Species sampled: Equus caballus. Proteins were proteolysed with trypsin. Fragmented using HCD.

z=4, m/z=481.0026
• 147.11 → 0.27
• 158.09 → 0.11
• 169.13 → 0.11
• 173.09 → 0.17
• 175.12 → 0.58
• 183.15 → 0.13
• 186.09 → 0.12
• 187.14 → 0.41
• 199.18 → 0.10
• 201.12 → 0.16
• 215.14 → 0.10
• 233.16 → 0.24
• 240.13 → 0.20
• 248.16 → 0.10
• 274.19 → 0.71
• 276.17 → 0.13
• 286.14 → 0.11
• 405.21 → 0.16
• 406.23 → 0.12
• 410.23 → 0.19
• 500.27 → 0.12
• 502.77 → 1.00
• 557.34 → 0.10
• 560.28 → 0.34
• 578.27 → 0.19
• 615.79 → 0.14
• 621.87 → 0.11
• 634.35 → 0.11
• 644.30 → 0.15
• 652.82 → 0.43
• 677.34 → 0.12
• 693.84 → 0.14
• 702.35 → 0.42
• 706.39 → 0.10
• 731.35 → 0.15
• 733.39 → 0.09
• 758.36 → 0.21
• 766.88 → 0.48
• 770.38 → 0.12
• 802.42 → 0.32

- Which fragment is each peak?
  175.12 [y1 +R], 274.19 [y2 +V], 410.23 [y6 2+], 502.77 [y8 2+ +GQ], 560.28 [y9 2+ +D], 652.82 [y11 2+ +GQ], 702.35 [y12 2+ +V], 766.88 [y13 2+ +E], 158.09 [y1-NH3], 802.42 [y6-NH3], 615.79 [y10-NH3 2+], 644.30 [y11-NH3 2+], 693.84 [y12-NH3 2+], 758.36 [y13-NH3 2+], 233.16 [a2], 186.09 [int(GQ)], 276.17 [int(FK)], 286.14 [int(EVG)], 405.21 [int(FKE)]

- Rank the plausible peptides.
  LFKEVGQDGQPRYEVR (high, 99%)

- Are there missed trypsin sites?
  The sequence shows 2: after K3 and R12.

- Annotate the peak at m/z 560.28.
  The identity of the m/z 560.28 peak is y9 2+: the last 9 residues (DGQPRYEVR), charge 2+.

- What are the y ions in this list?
  y1, y2, y6, y8, y9, y11, y12 and y13.